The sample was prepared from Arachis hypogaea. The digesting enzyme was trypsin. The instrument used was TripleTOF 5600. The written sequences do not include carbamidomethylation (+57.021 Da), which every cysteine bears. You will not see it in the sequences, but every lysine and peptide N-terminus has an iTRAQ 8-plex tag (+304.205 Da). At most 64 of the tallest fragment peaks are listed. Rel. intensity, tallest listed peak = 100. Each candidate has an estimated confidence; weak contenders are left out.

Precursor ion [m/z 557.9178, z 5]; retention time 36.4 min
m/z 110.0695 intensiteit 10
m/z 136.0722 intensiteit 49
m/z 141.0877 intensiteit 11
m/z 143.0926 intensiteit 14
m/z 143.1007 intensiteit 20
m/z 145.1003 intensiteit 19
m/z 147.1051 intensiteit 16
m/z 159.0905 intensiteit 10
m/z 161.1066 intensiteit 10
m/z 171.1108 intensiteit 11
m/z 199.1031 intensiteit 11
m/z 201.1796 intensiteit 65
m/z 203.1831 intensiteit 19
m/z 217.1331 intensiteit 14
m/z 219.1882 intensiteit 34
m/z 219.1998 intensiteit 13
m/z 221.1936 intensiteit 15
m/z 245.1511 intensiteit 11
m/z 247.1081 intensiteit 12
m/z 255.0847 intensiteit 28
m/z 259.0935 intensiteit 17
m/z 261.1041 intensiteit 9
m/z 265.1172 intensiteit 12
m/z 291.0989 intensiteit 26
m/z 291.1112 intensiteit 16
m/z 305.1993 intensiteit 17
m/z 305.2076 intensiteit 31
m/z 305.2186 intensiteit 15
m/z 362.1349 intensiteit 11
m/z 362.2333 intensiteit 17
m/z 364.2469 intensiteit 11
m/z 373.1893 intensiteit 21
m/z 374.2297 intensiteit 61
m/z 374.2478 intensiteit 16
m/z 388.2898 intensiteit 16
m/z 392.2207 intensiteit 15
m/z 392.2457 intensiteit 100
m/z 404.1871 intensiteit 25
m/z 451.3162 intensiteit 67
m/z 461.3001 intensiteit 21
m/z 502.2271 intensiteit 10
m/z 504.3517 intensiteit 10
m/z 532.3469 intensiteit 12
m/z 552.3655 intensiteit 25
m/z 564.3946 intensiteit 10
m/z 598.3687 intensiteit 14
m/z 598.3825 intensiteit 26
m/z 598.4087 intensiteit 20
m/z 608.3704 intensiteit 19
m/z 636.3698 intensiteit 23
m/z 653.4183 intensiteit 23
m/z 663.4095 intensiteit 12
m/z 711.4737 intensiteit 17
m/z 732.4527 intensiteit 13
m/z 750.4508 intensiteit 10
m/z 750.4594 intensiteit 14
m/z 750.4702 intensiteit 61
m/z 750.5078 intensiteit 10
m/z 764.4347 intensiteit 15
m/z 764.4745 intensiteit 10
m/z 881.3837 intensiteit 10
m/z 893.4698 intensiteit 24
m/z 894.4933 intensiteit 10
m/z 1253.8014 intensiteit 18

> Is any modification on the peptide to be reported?
No.

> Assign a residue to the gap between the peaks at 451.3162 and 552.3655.
A gap of 101.0493 fits threonine (T), residue mass 101.0477.

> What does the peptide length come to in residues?
Its length is 16 residues.

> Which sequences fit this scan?
SPFQEYTDFLAKPTTK
Confidence: firm
Close rivals: none

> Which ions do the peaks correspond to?
364.2469 is a1, 373.1893 is int PFQ, 392.2457 is b1, 451.3162 is y1, 461.3001 is a2, 552.3655 is y2, 608.3704 is a3, 636.3698 is b3, 653.4183 is y3, 732.4527 is y4-H2O, 750.4702 is y4, 764.4347 is b4, 893.4698 is b5, 1253.8014 is y6